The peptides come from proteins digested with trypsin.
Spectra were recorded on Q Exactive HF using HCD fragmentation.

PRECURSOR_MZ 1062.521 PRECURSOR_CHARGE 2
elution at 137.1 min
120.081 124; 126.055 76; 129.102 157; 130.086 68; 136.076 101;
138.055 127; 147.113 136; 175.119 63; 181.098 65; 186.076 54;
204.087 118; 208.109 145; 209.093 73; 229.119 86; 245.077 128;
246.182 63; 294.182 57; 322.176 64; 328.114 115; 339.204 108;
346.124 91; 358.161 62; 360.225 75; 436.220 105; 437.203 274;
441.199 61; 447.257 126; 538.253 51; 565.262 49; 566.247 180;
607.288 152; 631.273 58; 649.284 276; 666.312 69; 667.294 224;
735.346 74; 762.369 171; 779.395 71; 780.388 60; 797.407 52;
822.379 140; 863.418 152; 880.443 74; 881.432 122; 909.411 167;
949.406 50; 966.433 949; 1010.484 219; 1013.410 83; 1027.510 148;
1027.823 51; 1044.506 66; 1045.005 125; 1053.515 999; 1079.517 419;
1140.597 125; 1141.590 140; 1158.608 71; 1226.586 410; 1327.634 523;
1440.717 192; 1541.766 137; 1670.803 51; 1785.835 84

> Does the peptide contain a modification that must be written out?
Yes. What should be reported: carbamidomethylation on C15.

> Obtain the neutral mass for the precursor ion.
It comes to 2123.027 Da, via (m/z − 1.00728) × 2.

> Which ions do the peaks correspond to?
147.113 y1, 246.182 y2, 360.225 y3, 447.257 y4, 607.288 y5, 735.346 y6, 822.379 y7, 909.411 y8, 966.433 y9, 1079.517 y10, 1226.586 y11, 1327.634 y12, 1440.717 y13, 1541.766 y14, 1670.803 y15, 1785.835 y16, 339.204 b3, 797.407 b7, 1158.608 b10, 129.102 y1-H2O, 130.086 y1-NH3, 949.406 y9-NH3, 208.109 b2-H2O, 209.093 b2-NH3, 322.176 b3-NH3, 436.220 b4-H2O, 437.203 b4-NH3, 565.262 b5-H2O, 566.247 b5-NH3, 666.312 b6-H2O, 667.294 b6-NH3, 779.395 b7-H2O, 880.443 b8-H2O, 881.432 b8-NH3, 1027.510 b9-H2O, 1140.597 b10-H2O, 1141.590 b10-NH3, 1053.515 p-H2O^2+, 229.119 int. ID, 245.077 int. DE, 328.114 int. DET-H2O, 346.124 int. DET, 358.161 int. IDE, 120.081 immonium F

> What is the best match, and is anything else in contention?
QPIDETLTFIGSSQC(+57.02)SNVK [99%]

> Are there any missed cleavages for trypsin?
No missed sites.

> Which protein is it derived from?
Lipase domain-containing protein (A0A8R1WJH7), residues 40 to 58.

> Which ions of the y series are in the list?
y1, y2, y3, y4, y5, y6, y7, y8, y9, y10, y11, y12, y13, y14, y15 and y16.

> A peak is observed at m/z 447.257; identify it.
m/z 447.257 is y4: the last 4 residues (SNVK), charge 1+.